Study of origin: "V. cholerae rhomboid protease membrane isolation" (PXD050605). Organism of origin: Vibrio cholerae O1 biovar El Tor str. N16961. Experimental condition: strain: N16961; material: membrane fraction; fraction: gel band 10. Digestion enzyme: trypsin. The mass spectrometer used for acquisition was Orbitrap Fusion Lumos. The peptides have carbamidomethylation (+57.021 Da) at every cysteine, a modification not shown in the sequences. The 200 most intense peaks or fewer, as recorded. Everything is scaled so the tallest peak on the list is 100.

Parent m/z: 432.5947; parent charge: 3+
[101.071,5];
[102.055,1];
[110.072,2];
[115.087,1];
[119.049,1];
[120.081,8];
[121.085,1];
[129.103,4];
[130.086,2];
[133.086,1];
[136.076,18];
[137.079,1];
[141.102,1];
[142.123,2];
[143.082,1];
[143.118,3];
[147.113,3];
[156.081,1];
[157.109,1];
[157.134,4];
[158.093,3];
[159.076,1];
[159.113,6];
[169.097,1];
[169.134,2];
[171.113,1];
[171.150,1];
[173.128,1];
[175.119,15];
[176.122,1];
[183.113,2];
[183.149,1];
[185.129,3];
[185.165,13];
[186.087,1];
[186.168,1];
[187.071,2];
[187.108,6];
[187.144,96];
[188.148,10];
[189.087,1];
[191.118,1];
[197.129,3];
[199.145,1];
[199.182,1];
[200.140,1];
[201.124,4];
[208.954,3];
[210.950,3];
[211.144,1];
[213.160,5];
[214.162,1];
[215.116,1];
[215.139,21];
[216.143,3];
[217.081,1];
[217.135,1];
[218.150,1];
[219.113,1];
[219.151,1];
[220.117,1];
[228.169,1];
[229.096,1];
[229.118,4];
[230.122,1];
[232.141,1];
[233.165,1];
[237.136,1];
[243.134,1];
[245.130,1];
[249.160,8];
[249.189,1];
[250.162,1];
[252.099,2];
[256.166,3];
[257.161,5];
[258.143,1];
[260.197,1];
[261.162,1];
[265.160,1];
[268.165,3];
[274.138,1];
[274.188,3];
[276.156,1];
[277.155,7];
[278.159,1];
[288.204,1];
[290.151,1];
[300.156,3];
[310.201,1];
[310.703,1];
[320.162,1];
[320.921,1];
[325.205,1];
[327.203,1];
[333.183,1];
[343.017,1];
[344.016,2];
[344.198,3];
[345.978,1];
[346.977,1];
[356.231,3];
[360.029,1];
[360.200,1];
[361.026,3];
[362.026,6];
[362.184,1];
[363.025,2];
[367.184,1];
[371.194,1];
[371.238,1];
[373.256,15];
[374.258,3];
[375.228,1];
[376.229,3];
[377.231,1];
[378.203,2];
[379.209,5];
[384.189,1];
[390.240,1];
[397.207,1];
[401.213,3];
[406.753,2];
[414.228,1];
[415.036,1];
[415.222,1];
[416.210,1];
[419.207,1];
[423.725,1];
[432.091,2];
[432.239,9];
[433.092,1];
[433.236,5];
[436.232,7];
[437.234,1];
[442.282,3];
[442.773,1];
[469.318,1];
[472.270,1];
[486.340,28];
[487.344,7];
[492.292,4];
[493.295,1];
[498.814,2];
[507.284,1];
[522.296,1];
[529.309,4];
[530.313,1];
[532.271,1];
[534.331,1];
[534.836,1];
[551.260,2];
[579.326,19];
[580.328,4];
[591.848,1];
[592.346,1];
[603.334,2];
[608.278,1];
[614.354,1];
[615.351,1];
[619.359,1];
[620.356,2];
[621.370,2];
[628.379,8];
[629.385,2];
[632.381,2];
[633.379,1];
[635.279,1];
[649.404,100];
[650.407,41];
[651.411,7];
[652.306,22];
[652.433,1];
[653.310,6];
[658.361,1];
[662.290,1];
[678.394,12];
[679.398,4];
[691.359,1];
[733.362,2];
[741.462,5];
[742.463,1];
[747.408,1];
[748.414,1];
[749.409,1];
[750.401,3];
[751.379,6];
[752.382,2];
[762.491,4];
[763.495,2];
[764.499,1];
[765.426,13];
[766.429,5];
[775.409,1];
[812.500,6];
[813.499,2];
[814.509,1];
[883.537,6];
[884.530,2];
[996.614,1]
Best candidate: LDALAAIVKPER - 0.90
Chemical formula: C58H102N16O17
Calculated mass: 1294.7609 Da
Precursor mass error: +1.1 ppm
Matched intensity: 10%
Bond coverage: 10 of 11
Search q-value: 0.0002
Taxon: Vibrio cholerae
Neutral mass: 1294.762 Da
Order taken from the database: P10-E11
Peak labels:
y1	175.119
y3	401.213
y4	529.309
y4++	265.160
y5	628.379
y6	741.462
y6++	371.238
y7	812.500
y7++	406.753
y8	883.537
y9	996.614
y9++	498.814
y10++	534.331
y11++	591.848
b2	229.118
b3	300.156
y1-H2O	157.109
y1-NH3	158.093
y3-NH3	384.189
a2	201.124
immonium E	102.055
y1 13C	176.122
b2 13C	230.122
y4 13C	530.313
y10++ 13C	534.836
y11++ 13C	592.346
y5 13C	629.385
y6 13C	742.463
y7 13C	813.499
y7 13C2	814.509
Likely co-fragmented peptide: TLYLVVR/2 at m/z 432.27, with b2 215.139, y2 274.188, y3 373.256, b3 378.203, y4 486.340, y5 649.404, y6 762.491